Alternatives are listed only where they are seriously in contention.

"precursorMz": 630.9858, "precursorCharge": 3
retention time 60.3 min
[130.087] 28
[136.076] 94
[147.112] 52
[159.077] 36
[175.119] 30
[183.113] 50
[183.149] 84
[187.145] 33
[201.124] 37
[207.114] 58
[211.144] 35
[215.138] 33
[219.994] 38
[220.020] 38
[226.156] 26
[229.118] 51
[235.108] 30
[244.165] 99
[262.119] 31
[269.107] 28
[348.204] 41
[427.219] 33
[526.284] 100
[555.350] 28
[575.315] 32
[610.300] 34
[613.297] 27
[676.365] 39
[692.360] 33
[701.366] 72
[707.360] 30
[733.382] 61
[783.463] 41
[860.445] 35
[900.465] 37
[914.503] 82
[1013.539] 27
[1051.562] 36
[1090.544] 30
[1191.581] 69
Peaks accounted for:
y1	147.11
y5	575.32
y7	733.38
y10	1090.54
y11	1191.58
y13 2+	701.37
b2	229.12
y1-NH3	130.09
y13-H2O 2+	692.36
a2	201.12
int(PLTD)	427.22
Top hit: LDFNPLTDELTGADGK(cam)K [0.20] / LDFNPLTDE(cam)LTGADGKK [0.10] / something else [0.70]
Too few site-determining ions to place the modification firmly.

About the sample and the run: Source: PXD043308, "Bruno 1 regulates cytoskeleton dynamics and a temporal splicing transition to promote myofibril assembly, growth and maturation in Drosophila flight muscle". The material is from Drosophila melanogaster. Recorded for this sample: material: flight muscle. The digest was prepared with trypsin. Acquisition: HCD on Q Exactive HF.